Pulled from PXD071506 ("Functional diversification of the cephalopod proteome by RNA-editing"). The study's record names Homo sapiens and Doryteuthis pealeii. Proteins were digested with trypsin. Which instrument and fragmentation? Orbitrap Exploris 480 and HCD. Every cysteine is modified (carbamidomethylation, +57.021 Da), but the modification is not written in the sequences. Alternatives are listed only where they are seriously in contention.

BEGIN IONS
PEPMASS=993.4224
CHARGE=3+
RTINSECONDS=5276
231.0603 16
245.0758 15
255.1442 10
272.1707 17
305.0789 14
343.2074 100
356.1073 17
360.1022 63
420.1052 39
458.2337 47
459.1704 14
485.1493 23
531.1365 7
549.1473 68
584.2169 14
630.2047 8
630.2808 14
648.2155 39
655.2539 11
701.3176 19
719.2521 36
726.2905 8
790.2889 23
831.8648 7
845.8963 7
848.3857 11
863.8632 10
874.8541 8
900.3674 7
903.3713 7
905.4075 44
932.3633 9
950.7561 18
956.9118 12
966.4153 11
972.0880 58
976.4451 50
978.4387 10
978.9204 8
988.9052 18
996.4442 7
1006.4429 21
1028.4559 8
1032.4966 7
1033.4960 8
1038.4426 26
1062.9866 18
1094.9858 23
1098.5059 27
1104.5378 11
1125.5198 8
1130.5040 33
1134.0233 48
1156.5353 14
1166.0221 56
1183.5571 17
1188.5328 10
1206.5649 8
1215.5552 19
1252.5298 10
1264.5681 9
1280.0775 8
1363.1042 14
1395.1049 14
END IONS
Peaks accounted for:
272.1707: y2 +PR
343.2074: y3 +A
458.2337: y4 +D
630.2808: y6 +GD
701.3176: y7 +A
848.3857: y8 +F
905.4075: y9 +G
976.4451: y10 +A
1104.5378: y11 +K
1264.5681: y12 +C
255.1442: y2-NH3
360.1022: internal-DDE
459.1704: internal-DDEV
Possible identities:
1. MDDEVAALVIDNGS(+79.97)GM(+15.99)CKAGFAGDDAPR: 70%
2. M(+15.99)DDEVAALVIDNGS(+79.97)GMCKAGFAGDDAPR: 20%
Same sequence; the site is what is uncertain.
Protein: Beta actin (A4D0I0)